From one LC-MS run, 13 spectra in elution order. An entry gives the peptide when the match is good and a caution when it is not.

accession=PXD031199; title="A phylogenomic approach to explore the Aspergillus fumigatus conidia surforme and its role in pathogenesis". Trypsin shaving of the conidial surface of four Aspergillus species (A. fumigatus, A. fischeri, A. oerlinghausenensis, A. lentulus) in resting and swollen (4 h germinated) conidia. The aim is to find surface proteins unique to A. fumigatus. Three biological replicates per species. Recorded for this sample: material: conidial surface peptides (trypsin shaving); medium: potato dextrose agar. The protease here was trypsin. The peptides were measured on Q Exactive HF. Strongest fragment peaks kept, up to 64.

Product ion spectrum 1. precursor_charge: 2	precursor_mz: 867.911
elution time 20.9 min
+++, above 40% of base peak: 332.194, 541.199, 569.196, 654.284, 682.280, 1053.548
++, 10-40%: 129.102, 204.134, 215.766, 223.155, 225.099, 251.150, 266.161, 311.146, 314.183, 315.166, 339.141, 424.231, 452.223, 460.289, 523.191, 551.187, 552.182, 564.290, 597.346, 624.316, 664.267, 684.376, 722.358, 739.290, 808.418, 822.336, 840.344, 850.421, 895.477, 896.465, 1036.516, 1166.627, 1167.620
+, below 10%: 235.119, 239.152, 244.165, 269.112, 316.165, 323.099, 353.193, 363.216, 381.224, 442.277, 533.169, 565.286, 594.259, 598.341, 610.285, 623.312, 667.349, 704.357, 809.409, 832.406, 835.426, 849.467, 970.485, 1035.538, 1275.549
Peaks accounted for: 569.196 = b6, 541.199 = a6, 682.280 = b7, 332.194 = y3, 1053.548 = y10, 654.284 = a7, 551.187 = b6-H2O, 314.183 = y3-H2O, 315.166 = y3-NH3, 895.477 = y8, 129.102 = y1-H2O, 564.290 = internal PNSHK, 460.289 = y4, 684.376 = y6, 225.099 = internal SH, 840.344 = b9, 204.134 = y2, 266.161 = internal HK, 822.336 = b9-H2O, 223.155 = internal HI-CO, 251.150 = internal HI, 597.346 = y5, 339.141 = internal NSH, 1167.620 = y11 isotope, 1036.516 = y10-NH3, 1166.627 = y11, 664.267 = b7-H2O, 1035.538 = y10-H2O, 353.193 = internal SHK, 667.349 = y6-NH3, 442.277 = y4-H2O, 1275.549 = b13
Ranking: {"DDGGSHIGTPNSHKQGK": "99%"}

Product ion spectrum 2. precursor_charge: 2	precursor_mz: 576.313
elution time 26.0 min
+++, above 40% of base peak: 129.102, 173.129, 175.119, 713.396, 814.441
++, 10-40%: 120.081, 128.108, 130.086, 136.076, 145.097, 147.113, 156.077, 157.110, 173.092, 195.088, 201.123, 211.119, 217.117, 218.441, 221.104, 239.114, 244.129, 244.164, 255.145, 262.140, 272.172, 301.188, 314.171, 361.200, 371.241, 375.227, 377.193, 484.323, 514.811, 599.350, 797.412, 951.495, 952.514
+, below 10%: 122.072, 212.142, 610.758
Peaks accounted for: 814.441 = y7, 173.129 = a2, 175.119 = y1, 713.396 = y6, 239.114 = internal TH, 484.323 = y4, 255.145 = y2-NH3, 272.172 = y2, 201.123 = b2, 599.350 = y5, 211.119 = internal TH-CO, 221.104 = internal TH-H2O, 951.495 = y8, 371.241 = y3, 797.412 = y7-NH3, 157.110 = y1-H2O
Ranking: {"VTHTNDIVPR": "99%"}

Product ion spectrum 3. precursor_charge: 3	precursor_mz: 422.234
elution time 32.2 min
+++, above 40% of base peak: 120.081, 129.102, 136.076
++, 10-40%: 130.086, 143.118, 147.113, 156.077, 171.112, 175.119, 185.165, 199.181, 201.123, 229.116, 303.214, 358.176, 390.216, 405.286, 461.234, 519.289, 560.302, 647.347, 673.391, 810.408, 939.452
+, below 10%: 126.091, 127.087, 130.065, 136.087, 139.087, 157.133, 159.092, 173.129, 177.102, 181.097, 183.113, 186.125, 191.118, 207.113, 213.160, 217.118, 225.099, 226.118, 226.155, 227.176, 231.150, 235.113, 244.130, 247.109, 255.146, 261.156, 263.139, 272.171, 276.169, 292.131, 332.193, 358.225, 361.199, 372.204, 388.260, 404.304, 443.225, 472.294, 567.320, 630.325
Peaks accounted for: 136.076 = immonium Y, 303.214 = y2, 175.119 = y1, 199.181 = a2, 939.452 = y7, 810.408 = y6, 519.289 = y4, 647.347 = y5, 227.176 = b2, 630.325 = y5-NH3
Ranking: {"LLVEYQTDKR": "99%"}

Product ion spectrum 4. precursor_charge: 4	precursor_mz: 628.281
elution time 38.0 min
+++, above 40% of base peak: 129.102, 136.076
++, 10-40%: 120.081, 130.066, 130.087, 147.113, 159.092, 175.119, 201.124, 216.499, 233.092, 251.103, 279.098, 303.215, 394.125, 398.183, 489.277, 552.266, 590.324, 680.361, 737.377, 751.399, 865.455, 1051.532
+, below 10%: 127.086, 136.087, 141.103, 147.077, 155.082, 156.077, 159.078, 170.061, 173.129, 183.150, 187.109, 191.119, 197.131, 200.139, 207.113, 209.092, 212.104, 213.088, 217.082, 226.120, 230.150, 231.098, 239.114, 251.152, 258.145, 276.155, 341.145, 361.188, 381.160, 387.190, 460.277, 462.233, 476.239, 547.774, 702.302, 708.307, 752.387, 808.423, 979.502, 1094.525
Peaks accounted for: 129.102 = y1-H2O, 120.081 = immonium F, 159.092 = immonium W, 147.113 = y1, 865.455 = y8, 590.324 = y5, 489.277 = y4, 1051.532 = y9, 130.087 = y1-NH3, 303.215 = y2, 230.150 = b2, 808.423 = y7, 702.302 = b7
Ranking: {"TKGDNGEM(ox)QDETHWGAFTADRK": "90%"}

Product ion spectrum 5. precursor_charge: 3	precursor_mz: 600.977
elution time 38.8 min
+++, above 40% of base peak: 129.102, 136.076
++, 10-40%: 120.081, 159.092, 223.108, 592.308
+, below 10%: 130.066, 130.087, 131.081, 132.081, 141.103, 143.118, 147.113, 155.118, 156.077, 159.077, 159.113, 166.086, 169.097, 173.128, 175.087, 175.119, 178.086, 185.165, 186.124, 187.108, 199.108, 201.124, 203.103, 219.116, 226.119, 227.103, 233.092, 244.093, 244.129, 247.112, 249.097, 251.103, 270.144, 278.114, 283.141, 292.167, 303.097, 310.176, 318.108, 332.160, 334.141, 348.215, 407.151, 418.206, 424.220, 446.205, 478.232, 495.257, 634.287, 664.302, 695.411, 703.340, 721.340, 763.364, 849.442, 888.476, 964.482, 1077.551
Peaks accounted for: 136.076 = immonium Y, 129.102 = y1-H2O, 592.308 = y5, 223.108 = a2, 147.113 = y1, 159.113 = internal SV-CO, 251.103 = b2, 130.087 = y1-NH3, 283.141 = internal PAN, 310.176 = y2, 247.112 = internal VM(ox), 233.092 = b2-H2O, 334.141 = internal SVM(ox), 424.220 = y3, 244.129 = internal DK, 1077.551 = y9, 169.097 = internal PA, 227.103 = internal EP, 495.257 = y4, 332.160 = b3-H2O, 187.108 = internal SV, 199.108 = internal EP-CO, 849.442 = y7, 964.482 = y8, 141.103 = internal PA-CO, 219.116 = internal VM(ox)-CO, 478.232 = y4-NH3, 278.114 = internal NY, 703.340 = y6-H2O, 292.167 = y2-H2O, 446.205 = internal PANY
Ranking: {"YSVM(ox)VKLDKEPANYK": "99%"}

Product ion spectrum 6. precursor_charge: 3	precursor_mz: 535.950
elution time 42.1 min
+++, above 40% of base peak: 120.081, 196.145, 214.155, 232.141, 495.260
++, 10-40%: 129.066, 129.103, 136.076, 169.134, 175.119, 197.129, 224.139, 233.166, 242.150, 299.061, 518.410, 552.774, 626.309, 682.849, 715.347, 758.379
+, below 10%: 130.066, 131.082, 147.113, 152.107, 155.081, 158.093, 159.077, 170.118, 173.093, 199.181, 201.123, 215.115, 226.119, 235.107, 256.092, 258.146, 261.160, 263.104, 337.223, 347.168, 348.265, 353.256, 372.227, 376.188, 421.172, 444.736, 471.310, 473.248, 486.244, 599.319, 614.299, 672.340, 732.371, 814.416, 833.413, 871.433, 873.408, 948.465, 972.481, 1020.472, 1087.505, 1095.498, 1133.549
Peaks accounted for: 232.141 = y2, 120.081 = immonium F, 495.260 = y9++, 214.155 = a2, 626.309 = y11++, 224.139 = b2-H2O, 682.849 = y12++, 715.347 = y6-NH3, 552.774 = y10++, 758.379 = b7-NH3, 175.119 = y1, 233.166 = internal IF-CO, 242.150 = b2, 871.433 = y8-NH3, 263.104 = internal FD, 347.168 = y3, 486.244 = y4-NH3, 337.223 = b3-H2O, 614.299 = y5-NH3, 444.736 = y8++, 235.107 = internal FD-CO, 599.319 = b5-H2O, 261.160 = internal IF, 1087.505 = y10-NH3, 158.093 = y1-NH3, 814.416 = y7-NH3, 201.123 = internal VT, 131.082 = internal TG-CO, 376.188 = internal IFD, 972.481 = y9-NH3, 159.077 = internal TG, 421.172 = internal FDTG, 215.115 = y2-NH3, 732.371 = y6, 258.146 = internal TGV
Ranking: {"QIIFDTGVTQRDGR": "99%"}

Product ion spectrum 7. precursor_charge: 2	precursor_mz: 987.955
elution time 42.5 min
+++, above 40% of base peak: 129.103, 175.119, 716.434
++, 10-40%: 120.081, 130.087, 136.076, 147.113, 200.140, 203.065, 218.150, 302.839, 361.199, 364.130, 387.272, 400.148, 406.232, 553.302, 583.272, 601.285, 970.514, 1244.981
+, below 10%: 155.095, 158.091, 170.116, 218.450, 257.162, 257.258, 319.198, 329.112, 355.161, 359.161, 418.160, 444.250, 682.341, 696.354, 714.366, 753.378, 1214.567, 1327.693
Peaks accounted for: 129.103 = y1-H2O, 553.302 = y5, 120.081 = immonium F, 218.150 = y2, 406.232 = y4, 130.087 = y1-NH3, 400.148 = b5-H2O, 147.113 = y1, 200.140 = y2-H2O, 203.065 = b2, 329.112 = b4-H2O, 753.378 = y7, 1214.567 = y11, 319.198 = y3, 682.341 = y6, 418.160 = b5
Ranking: {"SDGSAKSQADFQAEFSTAK": "99%"}

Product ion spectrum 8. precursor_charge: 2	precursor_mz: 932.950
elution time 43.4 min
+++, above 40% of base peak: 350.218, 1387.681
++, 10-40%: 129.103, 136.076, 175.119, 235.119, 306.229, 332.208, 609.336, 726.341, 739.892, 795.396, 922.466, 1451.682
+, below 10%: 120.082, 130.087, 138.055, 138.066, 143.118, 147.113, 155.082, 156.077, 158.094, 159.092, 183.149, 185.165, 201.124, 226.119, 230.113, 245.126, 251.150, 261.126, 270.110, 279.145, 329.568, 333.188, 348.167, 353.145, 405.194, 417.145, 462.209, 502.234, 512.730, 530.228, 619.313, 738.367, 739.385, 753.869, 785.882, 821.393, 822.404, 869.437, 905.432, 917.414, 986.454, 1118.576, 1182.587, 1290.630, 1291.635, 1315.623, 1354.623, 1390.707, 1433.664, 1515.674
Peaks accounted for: 350.218 = b3, 1451.682 = y13-CH4SO, 332.208 = b3-H2O, 136.076 = immonium Y, 922.466 = y8-CH4SO, 175.119 = y1, 609.336 = y5, 270.110 = internal PGD, 1515.674 = y13, 986.454 = y8, 1354.623 = y12-CH4SO, 185.165 = a2, 738.367 = y6, 333.188 = y3, 417.145 = internal PGDM(ox), 158.094 = y1-NH3, 245.126 = y2-NH3, 1182.587 = y10-CH4SO, 530.228 = internal PGDM(ox)I, 619.313 = b6
Ranking: {"VLHPGDM(ox)ITM(ox)EYIASR": "90%"}

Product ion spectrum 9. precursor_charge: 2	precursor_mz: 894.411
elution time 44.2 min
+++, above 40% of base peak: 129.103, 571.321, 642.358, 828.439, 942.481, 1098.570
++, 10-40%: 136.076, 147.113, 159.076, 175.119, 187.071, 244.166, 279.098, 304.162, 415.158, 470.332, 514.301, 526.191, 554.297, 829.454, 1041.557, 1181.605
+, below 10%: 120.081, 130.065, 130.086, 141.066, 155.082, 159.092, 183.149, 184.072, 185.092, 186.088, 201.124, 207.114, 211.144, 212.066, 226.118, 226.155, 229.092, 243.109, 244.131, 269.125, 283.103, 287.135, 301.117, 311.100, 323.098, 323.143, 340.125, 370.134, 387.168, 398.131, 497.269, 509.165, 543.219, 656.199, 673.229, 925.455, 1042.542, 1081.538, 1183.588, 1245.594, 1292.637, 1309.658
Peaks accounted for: 571.321 = y5, 942.481 = y8, 642.358 = y6, 1098.570 = y10, 828.439 = y7, 175.119 = y1, 514.301 = y4, 1181.605 = y11-CH4SO, 304.162 = y2, 159.076 = a2, 187.071 = b2, 415.158 = b4, 554.297 = y5-NH3, 526.191 = b5-NH3, 1041.557 = y9, 301.117 = b3, 925.455 = y8-NH3, 398.131 = b4-NH3, 183.149 = internal PI-CO, 543.219 = b5, 226.118 = internal AGP, 283.103 = b3-H2O, 211.144 = internal PI, 229.092 = internal NN, 497.269 = y4-NH3, 287.135 = y2-NH3, 159.092 = immonium W, 186.088 = internal AN, 243.109 = internal NQ, 673.229 = b6-NH3, 155.082 = internal GP, 1081.538 = y10-NH3
Ranking: {"DANNQM(ox)GVNWAGPIER": "99%"}

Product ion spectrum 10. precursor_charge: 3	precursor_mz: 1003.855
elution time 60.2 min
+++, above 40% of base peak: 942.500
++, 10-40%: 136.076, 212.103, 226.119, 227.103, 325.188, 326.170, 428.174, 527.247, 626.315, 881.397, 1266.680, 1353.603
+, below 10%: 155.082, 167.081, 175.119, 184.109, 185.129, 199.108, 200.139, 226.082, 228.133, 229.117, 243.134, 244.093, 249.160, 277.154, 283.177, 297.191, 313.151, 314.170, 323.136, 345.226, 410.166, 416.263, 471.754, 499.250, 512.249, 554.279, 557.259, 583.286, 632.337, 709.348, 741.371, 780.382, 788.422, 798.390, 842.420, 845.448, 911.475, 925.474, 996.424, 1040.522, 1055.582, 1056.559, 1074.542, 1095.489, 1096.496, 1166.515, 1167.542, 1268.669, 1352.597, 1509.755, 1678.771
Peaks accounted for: 942.500 = y10, 1266.680 = y13, 212.103 = internal PGG, 527.247 = internal PQSDV, 626.315 = internal PQSDVV, 325.188 = internal PNI, 136.076 = immonium Y, 416.263 = y4, 249.160 = a2, 845.448 = y9, 632.337 = y6, 313.151 = internal PQS, 175.119 = y1, 1074.542 = b10, 314.170 = internal DVV, 1509.755 = y15, 788.422 = y8, 1055.582 = y11, 925.474 = y10-NH3, 277.154 = b2, 345.226 = y3, 471.754 = y10++
Ranking: {"YLPQSDVVTAIEALNEPNIPGGVSEAGLR": "90%"}

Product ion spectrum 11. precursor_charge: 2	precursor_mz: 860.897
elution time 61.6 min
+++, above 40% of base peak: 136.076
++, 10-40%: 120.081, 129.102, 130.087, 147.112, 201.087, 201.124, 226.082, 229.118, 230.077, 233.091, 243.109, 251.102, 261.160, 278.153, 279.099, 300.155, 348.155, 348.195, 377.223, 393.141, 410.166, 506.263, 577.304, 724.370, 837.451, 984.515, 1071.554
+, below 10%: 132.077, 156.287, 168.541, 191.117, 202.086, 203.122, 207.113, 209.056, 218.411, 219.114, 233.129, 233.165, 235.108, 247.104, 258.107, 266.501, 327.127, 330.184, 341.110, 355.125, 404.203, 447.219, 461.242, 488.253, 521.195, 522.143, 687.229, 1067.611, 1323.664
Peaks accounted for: 136.076 = immonium Y, 120.081 = immonium F, 577.304 = y5, 724.370 = y6, 147.112 = y1, 279.099 = b2, 377.223 = y3, 129.102 = y1-H2O, 278.153 = y2, 506.263 = y4, 348.155 = internal FAE, 251.102 = a2, 243.109 = internal NQ, 300.155 = internal AEV, 837.451 = y7, 393.141 = b3, 201.087 = internal AE, 230.077 = internal DN, 984.515 = y8, 130.087 = y1-NH3, 261.160 = internal FL, 1071.554 = y9, 201.124 = internal EV-CO, 229.118 = internal EV, 235.108 = internal SF, 207.113 = internal SF-CO, 233.165 = internal FL-CO, 219.114 = internal FA, 488.253 = y4-H2O, 461.242 = internal LFAE, 258.107 = internal QE, 521.195 = b4, 191.117 = internal FA-CO
Ranking: {"YDNQESFLFAEVMK": "99%"}

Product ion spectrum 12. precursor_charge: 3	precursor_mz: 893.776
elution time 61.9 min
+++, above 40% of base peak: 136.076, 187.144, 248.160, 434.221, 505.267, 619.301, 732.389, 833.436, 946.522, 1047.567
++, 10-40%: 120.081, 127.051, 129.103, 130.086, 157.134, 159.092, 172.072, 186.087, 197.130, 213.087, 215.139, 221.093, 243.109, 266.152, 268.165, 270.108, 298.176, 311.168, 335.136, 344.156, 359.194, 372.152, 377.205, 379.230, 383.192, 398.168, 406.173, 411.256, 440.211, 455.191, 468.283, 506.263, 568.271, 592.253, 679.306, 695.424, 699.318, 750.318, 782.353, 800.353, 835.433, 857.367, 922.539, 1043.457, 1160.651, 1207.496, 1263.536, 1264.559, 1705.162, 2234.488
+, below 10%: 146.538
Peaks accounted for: 136.076 = immonium Y, 833.436 = y8, 1047.567 = y10, 619.301 = y6, 732.389 = y7, 505.267 = y5, 434.221 = y4, 187.144 = internal LT-CO, 946.522 = y9, 248.160 = y2, 243.109 = internal GNA, 1043.457 = b10, 159.092 = immonium W, 129.103 = y1-H2O, 1160.651 = y11, 215.139 = internal LT, 186.087 = internal GQ, 335.136 = internal YGN, 213.087 = internal PD, 406.173 = internal YGNA, 172.072 = internal GN, 1263.536 = b12, 568.271 = b6, 699.318 = b7, 800.353 = b8, 270.108 = internal GPD, 268.165 = b3, 398.168 = internal PDGQ, 130.086 = y1-NH3, 383.192 = b4, 197.130 = internal LT-H2O, 782.353 = b8-H2O, 359.194 = y3-H2O, 857.367 = b9, 221.093 = internal YG, 372.152 = internal NAGE, 440.211 = b5, 377.205 = y3
Ranking: {"IGPDGQMTGWYGNAALTLTLNAGETK": "70%", "IGPDGQMTGWYGNAALTLTINAGETK": "25%"}
Leucine and isoleucine cannot be told apart here.

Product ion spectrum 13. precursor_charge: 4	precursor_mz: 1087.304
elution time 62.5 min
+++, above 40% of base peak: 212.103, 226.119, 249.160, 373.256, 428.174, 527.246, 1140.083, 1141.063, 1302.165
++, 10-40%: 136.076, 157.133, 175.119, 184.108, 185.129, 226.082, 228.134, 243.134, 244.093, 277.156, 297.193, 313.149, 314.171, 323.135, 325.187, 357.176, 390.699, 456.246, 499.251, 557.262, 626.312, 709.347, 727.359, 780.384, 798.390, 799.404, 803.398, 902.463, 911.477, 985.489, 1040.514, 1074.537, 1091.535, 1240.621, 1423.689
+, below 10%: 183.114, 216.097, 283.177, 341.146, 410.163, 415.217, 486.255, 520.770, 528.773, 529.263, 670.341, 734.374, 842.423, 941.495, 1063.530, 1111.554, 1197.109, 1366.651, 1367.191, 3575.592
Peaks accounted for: 212.103 = internal PGG, 1140.083 = y21++, 373.256 = y3, 1302.165 = y24++, 527.246 = internal PQSDV, 249.160 = a2, 626.312 = internal PQSDVV, 136.076 = immonium Y, 325.187 = internal PNI, 175.119 = y1, 277.156 = b2, 1074.537 = b10, 313.149 = internal PQS, 911.477 = y25+++, 1240.621 = y10, 314.171 = internal DVV, 902.463 = b8, 323.135 = internal NEP-H2O, 1423.689 = y26++, 985.489 = b9-H2O, 803.398 = b7, 1091.535 = y20++, 357.176 = internal LNE, 415.217 = internal DVVT, 941.495 = y16++, 341.146 = internal NEP
Ranking: {"YLPQSDVVTAIEALNEPNIPGGVSEAGLRDYYNQIADVVR": "90%"}